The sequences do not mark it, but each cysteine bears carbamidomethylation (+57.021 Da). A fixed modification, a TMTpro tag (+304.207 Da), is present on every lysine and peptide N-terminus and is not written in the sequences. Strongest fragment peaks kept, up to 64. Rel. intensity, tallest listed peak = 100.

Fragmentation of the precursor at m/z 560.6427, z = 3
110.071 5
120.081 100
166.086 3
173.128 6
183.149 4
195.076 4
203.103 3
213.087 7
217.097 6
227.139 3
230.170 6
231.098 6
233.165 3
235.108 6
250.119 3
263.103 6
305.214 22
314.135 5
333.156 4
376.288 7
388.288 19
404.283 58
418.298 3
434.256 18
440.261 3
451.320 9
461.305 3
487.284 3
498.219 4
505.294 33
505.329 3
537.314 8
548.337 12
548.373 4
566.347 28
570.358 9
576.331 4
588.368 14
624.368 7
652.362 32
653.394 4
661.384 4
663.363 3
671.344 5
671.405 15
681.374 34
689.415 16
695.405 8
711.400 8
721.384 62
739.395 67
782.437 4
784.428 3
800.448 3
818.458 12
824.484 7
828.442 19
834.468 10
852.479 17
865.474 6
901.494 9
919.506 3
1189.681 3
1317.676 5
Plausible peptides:
#1 EAFSLFDKD [99%]
Molecular formula: C65[13C]14H120N12[15N]4O23
Monoisotopic mass: 1678.9063 Da
Error: -0.0 ppm
Explained intensity: 63%
Backbone bonds with an ion: 7 of 8
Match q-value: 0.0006
Neutral mass: 1678.906 Da
Termini: one end was not made by the enzyme
Assigned peaks: 120.08 imm F, 217.10 FS-H2O internal, 235.11 FS internal, 263.10 FD internal, 305.21 cleaved tag, 434.26 b1+, 487.28 b2-H2O+, 505.29 b2+, 548.34 y2-H2O+, 566.35 y2+, 624.37 a3+, 652.36 b3+, 663.36 y3-H2O+, 681.37 y3+, 695.41 FDK internal, 711.40 a4+, 721.38 b4-H2O+, 739.40 b4+, 824.48 a5+, 828.44 y4+, 834.47 b5-H2O+, 852.48 b5+

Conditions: The sample under study is from Rattus norvegicus. The sample: material: hippocampus; time: young adult (8 weeks old at start); tmt mix: ethanol gavage and water gavage rats; fraction: 6. The protease used was trypsin. What were the spectra measured on? Q Exactive HF.